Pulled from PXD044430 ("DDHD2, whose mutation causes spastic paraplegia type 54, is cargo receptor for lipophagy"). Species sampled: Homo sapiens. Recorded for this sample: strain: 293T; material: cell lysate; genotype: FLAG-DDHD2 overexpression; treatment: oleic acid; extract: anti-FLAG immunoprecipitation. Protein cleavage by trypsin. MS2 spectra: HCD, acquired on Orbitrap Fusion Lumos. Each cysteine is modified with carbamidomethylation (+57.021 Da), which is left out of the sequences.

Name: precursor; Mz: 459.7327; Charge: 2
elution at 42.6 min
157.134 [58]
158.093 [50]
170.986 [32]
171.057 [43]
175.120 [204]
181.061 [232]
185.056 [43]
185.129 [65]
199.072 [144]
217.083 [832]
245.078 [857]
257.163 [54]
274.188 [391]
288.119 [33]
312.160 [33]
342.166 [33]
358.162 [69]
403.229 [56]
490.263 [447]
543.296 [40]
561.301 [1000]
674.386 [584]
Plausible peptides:
1. DELASEVR	firm, 99%
Formula: C37H63N11O16; Error: +5.9 ppm; Explained intensity: 89%; Taxon: Homo sapiens; Observed mass: 917.451 Da; Order taken from the database: D1-E2
Labelled peaks: 157.13: internal LA-CO, 158.09: y1-NH3, 175.12: y1, 185.13: internal LA, 217.08: a2, 245.08: b2, 257.16: y2-NH3, 274.19: y2, 288.12: internal ASE, 358.16: b3, 403.23: y3, 490.26: y4, 561.30: y5, 674.39: y6